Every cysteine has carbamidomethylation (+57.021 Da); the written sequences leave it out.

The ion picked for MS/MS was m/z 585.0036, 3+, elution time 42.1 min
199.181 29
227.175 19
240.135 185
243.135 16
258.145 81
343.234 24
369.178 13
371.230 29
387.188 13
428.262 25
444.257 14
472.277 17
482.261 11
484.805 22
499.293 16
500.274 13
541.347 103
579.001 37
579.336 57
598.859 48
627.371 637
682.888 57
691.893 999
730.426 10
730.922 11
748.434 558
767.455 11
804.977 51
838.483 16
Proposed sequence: GSLLEGDLLAALRPATR
Posterior probability: 99%
Molecular formula: C76H133N23O24
Calculated monoisotopic mass: 1751.9894 Da
Precursor error: -0.2 ppm
Bonds covered: 9 of 16
From protein: L-lysine--8-amino-7-oxononanoate transaminase (bioK2, A0A0D8FS89)
Species: Ferrimicrobium acidiphilum
Stretches of unproven order: G1-S2, A10-R13, P14-R17
Interpreted peaks:
199.181 29 internal LL-CO
227.175 19 internal LL
240.135 185 b3-H2O
243.135 16 internal LE
258.145 81 b3
343.234 24 a4
369.178 13 ?
371.230 29 b4
387.188 13 ?
428.262 25 y8 2+
444.257 14 y4
472.277 17 a5
482.261 11 b5-H2O
484.805 22 y9 2+
499.293 16 y14 3+
500.274 13 b5
541.347 103 y10 2+
579.001 37 parent-H2O 3+
579.336 57 parent-H2O 3+ M+1
598.859 48 y11 2+
627.371 637 y12 2+
682.888 57 y13-H2O 2+
691.893 999 y13 2+
730.426 10 ?
730.922 11 ?
748.434 558 y14 2+
767.455 11 y7-NH3
804.977 51 y15 2+
838.483 16 y8-NH3

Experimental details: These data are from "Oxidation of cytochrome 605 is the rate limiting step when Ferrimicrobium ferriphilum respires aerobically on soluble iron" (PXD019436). Taxonomy: Ferrimicrobium acidiphilum DSM 19497. The sample: strain: DSM 19497; material: cells. Protease: trypsin. Measured on Orbitrap Fusion (HCD).